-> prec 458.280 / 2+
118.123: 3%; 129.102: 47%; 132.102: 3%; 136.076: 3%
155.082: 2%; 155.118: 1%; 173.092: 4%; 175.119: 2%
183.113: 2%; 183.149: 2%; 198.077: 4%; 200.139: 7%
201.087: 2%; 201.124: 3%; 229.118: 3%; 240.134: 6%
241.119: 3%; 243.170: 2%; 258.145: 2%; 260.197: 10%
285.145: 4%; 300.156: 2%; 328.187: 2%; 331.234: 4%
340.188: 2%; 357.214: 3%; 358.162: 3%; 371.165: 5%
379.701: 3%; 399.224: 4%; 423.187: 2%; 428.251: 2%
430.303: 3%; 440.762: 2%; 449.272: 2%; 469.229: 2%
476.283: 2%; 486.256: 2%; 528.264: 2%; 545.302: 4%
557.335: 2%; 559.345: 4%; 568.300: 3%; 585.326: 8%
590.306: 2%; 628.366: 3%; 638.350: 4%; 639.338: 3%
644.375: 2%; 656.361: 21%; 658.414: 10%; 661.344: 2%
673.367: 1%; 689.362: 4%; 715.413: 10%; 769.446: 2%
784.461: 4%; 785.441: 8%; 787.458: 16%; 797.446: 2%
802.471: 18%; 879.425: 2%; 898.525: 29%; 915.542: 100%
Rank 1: KEVEVAKL, very high, 99%
Backbone bonds with an ion: 7 of 7
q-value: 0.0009
Measured neutral mass: 914.545 Da
Residues whose order the peaks leave open: none
Fragment ions: y1+ 132.10, y2+ 260.20, y3+ 331.23, y4+ 430.30, y5+ 559.35, y6+ 658.41, y7+ 787.46, b2+ 258.15, b3+ 357.21, b4+ 486.26, b5+ 585.33, b6+ 656.36, b7+ 784.46, y2-NH3+ 243.17, y7-H2O+ 769.45, b2-H2O+ 240.13, b2-NH3+ 241.12, b3-NH3+ 340.19, b4-NH3+ 469.23, b5-NH3+ 568.30, b6-H2O+ 638.35, b6-NH3+ 639.34, a6+ 628.37, prec-H2O++ 449.27, int EVA 300.16, int VEV 328.19, int EVE 358.16, int VEVA 399.22, int EVAK 428.25

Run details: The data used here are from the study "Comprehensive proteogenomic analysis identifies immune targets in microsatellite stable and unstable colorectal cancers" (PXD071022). The sample derives from Homo sapiens. The sample: material: primary tumor tissue (colon); clinical group: colorectal adenocarcinoma; extract: HLA class I peptides (W6/32 immunoprecipitation). Data were acquired on peptides that had not been treated with a protease. The instrument in this experiment was Orbitrap Ascend.